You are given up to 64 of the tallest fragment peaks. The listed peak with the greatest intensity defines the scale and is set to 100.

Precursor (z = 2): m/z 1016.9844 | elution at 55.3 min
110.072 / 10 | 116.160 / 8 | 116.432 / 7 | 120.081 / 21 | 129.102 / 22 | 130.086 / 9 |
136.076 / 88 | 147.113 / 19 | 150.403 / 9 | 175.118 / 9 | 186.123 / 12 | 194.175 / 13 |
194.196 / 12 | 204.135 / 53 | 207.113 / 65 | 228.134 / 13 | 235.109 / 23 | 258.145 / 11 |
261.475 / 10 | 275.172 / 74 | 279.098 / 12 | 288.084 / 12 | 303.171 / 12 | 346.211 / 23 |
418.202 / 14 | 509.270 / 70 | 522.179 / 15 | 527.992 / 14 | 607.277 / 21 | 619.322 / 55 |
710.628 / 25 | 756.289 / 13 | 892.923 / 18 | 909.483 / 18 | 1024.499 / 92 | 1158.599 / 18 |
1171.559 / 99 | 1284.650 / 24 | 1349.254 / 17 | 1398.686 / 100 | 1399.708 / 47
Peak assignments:
147.11 → y1 +K
204.14 → y2 +G
275.17 → y3 +A
346.21 → y4 +A
509.27 → y5 +Y
909.48 → y9
1024.50 → y10 +D
1171.56 → y11 +F
1284.65 → y12 +L
1398.69 → y13 +N
235.11 → b2 +AY
522.18 → b5 +DN[+0.9840]G
129.10 → y1-H2O
130.09 → y1-NH3
186.12 → y2-H2O
258.15 → y3-NH3
207.11 → a2
228.13 → IN internal
279.10 → YD internal
288.08 → DN[+0.9840]G internal
120.08 → immonium F
136.08 → immonium Y
Call: AYDN[+0.9840]GINLFDTAEVYAAGK (very strong, 99%)
PTMs: deamidation on N4
Molecular formula: C91H133N21O32
Precursor mass error: +5.8 ppm
Share of listed intensity explained: 73%
Bond coverage: 12 of 18
From protein: Voltage-gated potassium channel subunit beta-2 (KCNAB2, Q13303)
Position in protein: 76-94
Protein's organism: Homo sapiens
Order not fixed by the main ion series: A1-Y2, D3-G5, T11-V14

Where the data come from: Organism(s): Homo sapiens. Fragmentation by HCD.